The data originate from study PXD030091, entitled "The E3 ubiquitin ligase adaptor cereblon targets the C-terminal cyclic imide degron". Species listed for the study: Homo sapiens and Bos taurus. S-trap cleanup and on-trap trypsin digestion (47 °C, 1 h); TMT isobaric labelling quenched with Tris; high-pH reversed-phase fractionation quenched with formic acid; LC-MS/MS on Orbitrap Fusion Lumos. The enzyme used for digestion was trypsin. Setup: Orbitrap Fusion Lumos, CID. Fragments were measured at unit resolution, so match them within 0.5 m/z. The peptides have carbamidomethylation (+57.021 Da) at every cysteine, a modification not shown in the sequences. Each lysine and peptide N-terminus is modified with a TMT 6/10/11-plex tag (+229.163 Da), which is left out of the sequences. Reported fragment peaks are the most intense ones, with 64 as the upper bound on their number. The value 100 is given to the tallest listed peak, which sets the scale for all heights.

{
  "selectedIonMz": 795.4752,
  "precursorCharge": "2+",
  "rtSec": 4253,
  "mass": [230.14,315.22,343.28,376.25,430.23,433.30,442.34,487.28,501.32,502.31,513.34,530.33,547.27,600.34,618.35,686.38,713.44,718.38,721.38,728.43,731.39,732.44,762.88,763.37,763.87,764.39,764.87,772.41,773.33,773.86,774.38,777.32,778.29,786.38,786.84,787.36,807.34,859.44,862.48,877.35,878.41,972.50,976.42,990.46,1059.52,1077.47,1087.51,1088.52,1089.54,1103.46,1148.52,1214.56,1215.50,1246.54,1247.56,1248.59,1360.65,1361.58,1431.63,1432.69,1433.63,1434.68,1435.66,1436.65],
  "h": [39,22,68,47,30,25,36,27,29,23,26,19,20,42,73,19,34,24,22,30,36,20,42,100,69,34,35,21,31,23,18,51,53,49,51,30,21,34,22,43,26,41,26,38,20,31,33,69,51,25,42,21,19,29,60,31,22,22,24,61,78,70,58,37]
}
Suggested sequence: LVATNMIANGK
Assignment confidence: 0.99
Runners-up: none found
Modifications: only the fixed ones
Elemental formula: C64[13C]8H126N16[15N]2O19S
Calculated monoisotopic mass: 1588.9376 Da
Intensity explained: 36%
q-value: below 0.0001
Order not shown by the fragments: none
Annotation:
- y4, 618.35
- b1, 343.28
- y10, 1247.56
- precursor-H2O²⁺, 786.38
- y1, 376.25
- y4-H2O, 600.34
- y9, 1148.52
- b7, 972.50
- y5, 731.39
- b2, 442.34
- b6, 859.44
- y8, 1077.47
- y10 isotope, 1248.59
- b5, 728.43
- y7, 976.42
- b3, 513.34
- y2, 433.30
- y6, 862.48
- a1, 315.22
- b10, 1214.56
- y3, 547.27
- y5 isotope, 732.44
- y8-H2O, 1059.52
- y3-NH3 or y8-H2O²⁺, 530.33
- b10 isotope, 1215.50